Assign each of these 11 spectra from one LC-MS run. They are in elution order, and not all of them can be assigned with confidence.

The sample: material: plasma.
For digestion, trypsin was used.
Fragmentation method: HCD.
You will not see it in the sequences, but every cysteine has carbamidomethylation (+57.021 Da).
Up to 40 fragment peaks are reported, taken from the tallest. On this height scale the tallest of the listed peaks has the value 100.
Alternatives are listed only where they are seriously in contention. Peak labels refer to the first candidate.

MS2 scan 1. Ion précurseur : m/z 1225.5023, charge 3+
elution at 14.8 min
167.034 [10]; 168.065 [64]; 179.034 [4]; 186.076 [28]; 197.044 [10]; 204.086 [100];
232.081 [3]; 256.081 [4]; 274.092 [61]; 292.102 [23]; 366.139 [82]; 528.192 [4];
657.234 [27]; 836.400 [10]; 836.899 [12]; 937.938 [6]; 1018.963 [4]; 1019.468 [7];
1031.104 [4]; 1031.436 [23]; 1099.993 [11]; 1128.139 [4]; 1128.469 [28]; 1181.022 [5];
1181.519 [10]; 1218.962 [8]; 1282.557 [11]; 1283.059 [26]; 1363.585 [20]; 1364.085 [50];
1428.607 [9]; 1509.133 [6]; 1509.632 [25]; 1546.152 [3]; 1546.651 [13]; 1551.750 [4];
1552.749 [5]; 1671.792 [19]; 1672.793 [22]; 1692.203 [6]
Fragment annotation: nothing assigned
Peptide: none found

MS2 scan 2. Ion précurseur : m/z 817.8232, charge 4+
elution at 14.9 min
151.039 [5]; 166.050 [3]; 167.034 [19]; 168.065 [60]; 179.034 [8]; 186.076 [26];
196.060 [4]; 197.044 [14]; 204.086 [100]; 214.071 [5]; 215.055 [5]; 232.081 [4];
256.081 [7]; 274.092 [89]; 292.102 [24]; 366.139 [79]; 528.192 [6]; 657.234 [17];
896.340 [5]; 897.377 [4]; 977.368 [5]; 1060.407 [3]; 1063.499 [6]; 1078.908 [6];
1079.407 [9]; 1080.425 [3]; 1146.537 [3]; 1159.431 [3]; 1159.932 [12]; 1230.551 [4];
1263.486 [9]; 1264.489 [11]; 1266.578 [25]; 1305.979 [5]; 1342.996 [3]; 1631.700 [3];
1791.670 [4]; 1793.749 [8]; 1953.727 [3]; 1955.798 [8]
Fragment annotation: nothing assigned
Peptide: unassigned

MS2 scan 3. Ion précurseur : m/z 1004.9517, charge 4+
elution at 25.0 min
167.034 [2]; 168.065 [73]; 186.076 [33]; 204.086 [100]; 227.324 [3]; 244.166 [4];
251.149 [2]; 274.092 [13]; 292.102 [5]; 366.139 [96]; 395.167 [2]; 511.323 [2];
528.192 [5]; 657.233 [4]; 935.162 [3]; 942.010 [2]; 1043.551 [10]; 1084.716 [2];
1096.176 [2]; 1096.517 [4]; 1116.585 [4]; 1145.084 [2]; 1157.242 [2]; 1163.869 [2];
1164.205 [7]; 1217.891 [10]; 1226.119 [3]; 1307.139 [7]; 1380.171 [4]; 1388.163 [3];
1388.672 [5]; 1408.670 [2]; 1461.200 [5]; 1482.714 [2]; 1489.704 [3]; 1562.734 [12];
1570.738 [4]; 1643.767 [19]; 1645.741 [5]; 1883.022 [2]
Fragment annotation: nothing assigned
Peptide: unknown

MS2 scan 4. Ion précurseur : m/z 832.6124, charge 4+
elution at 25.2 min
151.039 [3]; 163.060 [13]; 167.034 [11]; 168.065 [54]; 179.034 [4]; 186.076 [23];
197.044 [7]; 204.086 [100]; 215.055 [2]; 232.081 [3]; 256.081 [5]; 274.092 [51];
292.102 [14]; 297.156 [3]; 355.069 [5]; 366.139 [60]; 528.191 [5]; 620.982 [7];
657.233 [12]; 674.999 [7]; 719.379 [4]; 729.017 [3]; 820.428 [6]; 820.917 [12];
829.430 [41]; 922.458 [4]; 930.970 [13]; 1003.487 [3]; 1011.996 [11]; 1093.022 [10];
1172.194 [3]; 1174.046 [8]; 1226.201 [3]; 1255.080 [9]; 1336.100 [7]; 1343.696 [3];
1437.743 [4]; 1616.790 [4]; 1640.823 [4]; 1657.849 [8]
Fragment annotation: nothing assigned
Peptide: unassigned

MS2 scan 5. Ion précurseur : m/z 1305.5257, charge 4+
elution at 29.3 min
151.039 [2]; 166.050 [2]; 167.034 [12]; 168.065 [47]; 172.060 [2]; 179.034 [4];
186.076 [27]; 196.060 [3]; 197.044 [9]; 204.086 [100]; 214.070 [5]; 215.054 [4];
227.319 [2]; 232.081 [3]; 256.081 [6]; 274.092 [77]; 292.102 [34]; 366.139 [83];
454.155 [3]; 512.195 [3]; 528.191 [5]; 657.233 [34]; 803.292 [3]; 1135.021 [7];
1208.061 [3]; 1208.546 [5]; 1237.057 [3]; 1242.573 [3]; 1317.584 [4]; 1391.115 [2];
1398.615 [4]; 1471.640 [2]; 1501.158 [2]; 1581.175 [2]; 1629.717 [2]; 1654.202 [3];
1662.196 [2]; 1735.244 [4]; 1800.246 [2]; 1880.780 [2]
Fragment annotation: nothing assigned
Peptide: unknown

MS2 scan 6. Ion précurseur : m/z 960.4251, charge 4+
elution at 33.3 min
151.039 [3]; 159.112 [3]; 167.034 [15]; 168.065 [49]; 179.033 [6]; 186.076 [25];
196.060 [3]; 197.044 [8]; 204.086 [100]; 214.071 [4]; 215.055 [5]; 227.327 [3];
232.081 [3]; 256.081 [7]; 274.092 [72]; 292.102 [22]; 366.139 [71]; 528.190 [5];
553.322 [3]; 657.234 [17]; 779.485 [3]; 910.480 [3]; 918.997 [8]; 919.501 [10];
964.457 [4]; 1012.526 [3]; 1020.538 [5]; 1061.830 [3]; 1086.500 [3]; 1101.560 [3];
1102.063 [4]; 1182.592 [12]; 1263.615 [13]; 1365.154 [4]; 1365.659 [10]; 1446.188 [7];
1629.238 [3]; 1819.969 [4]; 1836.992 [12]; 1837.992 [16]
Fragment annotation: nothing assigned
Peptide: unknown

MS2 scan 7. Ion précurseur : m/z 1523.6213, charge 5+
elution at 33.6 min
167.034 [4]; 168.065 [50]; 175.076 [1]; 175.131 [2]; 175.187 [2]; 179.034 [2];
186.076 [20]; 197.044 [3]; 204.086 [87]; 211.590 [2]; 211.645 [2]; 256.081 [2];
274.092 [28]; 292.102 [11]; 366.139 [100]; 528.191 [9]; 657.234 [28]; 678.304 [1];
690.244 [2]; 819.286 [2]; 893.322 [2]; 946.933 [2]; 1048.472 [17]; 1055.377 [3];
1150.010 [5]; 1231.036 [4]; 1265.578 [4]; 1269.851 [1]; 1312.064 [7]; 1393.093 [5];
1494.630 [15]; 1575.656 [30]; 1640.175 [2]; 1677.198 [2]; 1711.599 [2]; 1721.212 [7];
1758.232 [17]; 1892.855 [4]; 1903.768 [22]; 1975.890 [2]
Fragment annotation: nothing assigned
Peptide: unassigned

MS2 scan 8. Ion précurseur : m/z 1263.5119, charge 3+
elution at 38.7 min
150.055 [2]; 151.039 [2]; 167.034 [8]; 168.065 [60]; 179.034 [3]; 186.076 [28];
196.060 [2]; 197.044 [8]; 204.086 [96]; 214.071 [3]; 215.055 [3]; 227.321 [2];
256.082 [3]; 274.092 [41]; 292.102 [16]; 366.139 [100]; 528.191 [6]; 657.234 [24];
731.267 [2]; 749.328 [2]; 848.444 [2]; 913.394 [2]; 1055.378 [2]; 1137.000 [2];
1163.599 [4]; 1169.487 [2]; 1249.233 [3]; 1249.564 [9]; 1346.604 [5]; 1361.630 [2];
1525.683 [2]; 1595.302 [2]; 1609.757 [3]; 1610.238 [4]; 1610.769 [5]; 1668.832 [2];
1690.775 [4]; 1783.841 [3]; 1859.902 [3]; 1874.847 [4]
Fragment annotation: nothing assigned
Peptide: not identified

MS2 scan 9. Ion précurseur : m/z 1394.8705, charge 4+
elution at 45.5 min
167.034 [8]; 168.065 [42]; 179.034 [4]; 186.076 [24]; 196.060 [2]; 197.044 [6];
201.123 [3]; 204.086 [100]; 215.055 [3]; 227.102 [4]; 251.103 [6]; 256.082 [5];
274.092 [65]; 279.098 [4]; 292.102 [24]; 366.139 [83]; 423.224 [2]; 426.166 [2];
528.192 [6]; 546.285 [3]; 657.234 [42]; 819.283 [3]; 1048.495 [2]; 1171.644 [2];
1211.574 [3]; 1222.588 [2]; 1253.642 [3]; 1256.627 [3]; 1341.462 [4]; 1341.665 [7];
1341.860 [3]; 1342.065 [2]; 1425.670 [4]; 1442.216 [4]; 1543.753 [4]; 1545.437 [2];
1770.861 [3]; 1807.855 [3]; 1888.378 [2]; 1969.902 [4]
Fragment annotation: nothing assigned
Peptide: unidentified

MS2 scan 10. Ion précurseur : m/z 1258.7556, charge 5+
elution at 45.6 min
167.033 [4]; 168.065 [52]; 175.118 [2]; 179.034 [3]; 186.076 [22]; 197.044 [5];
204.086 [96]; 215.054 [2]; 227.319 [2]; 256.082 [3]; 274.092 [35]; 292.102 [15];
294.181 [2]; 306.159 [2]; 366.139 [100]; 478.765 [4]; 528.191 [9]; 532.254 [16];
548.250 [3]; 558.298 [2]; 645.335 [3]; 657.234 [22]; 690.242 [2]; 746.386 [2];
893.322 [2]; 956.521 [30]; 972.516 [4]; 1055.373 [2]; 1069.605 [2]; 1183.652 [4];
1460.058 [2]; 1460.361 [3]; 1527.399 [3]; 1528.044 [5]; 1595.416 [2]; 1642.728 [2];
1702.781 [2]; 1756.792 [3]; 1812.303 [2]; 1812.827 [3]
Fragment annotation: 175.118 is y1 +R, 306.159 is y2 +M, 532.254 is y4 +PE, 645.335 is y5 +I, 746.386 is y6 +T, 956.521 is y8 +PL, 478.765 is y8²⁺, 1069.605 is y9 +I, 1183.652 is y10 +N, 168.065 is oxonium HexNAc-2H2O, 186.076 is oxonium HexNAc-H2O, 204.086 is oxonium HexNAc, 274.092 is oxonium NeuAc-H2O, 292.102 is oxonium NeuAc, 366.139 is oxonium HexHexNAc, 528.191 is oxonium Hex2HexNAc, 657.234 is oxonium HexHexNAcNeuAc, 1702.781 is Y4³⁺, 1756.792 is Y5³⁺
Peptide: YNQN(HexNAc4Hex5NeuAc1)FSAGNNENIM(ox)EAHVGINGEANLDFLNIPLTIPEMR, 90%
Intensity explained: 88%

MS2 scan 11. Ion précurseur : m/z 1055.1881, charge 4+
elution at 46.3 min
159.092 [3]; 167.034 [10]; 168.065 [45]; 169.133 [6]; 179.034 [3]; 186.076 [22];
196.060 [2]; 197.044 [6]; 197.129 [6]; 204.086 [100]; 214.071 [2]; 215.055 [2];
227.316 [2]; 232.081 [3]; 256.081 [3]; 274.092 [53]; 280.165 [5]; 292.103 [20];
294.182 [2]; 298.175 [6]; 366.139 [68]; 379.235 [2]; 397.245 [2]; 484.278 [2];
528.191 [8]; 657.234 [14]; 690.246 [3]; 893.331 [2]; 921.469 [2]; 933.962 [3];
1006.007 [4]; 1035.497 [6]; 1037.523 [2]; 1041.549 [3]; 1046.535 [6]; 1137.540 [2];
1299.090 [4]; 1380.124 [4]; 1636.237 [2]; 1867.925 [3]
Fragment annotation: nothing assigned
Peptide: unidentified